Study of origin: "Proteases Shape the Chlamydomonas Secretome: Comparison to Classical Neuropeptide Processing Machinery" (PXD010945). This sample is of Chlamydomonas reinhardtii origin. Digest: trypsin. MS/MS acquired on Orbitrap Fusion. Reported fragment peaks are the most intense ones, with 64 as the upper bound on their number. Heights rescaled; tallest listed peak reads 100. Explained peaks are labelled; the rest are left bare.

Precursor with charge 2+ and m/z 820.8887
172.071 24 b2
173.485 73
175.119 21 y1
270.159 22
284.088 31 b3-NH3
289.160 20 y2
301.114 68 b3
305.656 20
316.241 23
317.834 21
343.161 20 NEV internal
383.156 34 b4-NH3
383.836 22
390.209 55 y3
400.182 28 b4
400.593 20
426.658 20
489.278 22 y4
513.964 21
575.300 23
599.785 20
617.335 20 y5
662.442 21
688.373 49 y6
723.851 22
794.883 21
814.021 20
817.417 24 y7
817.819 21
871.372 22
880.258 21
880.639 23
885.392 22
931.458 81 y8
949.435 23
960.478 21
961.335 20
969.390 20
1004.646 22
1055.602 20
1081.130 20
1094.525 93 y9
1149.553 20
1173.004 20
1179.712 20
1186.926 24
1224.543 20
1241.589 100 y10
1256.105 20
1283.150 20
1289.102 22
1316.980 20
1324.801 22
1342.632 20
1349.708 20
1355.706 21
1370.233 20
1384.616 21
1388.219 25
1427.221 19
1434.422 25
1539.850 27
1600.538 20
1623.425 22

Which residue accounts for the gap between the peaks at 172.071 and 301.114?
Here the gap is 129.043, a match for glutamate (E) with its residue mass of 129.043.

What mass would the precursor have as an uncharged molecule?
Using (m/z − 1.00728) × 2, the mass is 1639.763 Da.

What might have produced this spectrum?
  GNEVFYNEAQVTNR: 0.99

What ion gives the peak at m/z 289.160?
That peak, m/z 289.160, is y2: the last 2 residues (NR), charge 1+.

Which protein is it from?
tRNA (guanine(26)-N(2))-dimethyltransferase (CHLRE_10g422000v5, A0A2K3D992), residues 48 to 61.